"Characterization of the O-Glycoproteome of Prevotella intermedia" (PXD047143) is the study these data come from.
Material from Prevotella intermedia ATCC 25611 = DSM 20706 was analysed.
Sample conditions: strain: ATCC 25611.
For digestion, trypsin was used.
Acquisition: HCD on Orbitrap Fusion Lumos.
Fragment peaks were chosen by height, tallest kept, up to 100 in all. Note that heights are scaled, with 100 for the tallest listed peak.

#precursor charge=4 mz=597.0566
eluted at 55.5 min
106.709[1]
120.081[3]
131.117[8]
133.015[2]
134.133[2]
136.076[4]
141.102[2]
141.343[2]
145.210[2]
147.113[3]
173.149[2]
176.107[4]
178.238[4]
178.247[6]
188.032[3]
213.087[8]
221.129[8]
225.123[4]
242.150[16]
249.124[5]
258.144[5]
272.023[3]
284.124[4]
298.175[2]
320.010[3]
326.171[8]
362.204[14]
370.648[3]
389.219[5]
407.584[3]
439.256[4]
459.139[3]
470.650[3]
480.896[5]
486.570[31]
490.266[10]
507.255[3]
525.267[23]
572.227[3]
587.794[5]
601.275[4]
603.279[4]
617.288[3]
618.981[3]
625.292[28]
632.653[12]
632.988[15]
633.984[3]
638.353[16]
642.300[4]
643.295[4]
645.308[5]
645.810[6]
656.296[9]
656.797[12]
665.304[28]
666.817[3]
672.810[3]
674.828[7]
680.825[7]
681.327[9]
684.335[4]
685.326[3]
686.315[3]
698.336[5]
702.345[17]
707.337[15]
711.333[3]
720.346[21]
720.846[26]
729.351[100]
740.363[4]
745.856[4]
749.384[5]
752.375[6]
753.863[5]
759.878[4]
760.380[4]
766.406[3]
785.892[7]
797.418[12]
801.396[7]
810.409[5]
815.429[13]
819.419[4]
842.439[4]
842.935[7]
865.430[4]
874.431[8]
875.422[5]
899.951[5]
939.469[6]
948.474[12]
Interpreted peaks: 120.08 imm F | 136.08 imm Y | 147.11 y1 | 213.09 PD internal | 221.13 FT-28 internal | 225.12 b2-17 | 242.15 b2 | 249.12 FT internal | 258.14 y2-17 | 326.17 PDL internal | 362.20 y3 | 389.22 b3 | 439.26 PDLL internal | 490.27 b4 | 507.26 y4-18 | 525.27 y4 | 638.35 y5 | 645.31 y11^2+ | 645.81 y11^2+ M+1 | 680.83 y12^2+ | 681.33 y12^2+ M+1 | 684.34 b6-18 | 685.33 b6-17 | 702.35 b6 | 720.35 y13-18^2+ | 720.85 y13-18^2+ M+1 | 729.35 y13^2+ | 749.38 y6-17 | 766.41 y6 | 785.89 y14^2+ | 797.42 b7-18 | 815.43 b7 | 842.44 y15^2+ | 842.94 y15^2+ M+1 | 899.95 y16^2+ | 939.47 y17-18^2+ | 948.47 y17^2+
Ranked matches:
- IQFTPDLLPADVIGTQIYSQK and a calcium ion in place of two protons (+37.947 Da), position not fixed by the fragments 90%
Precursor neutral mass: 2384.197 Da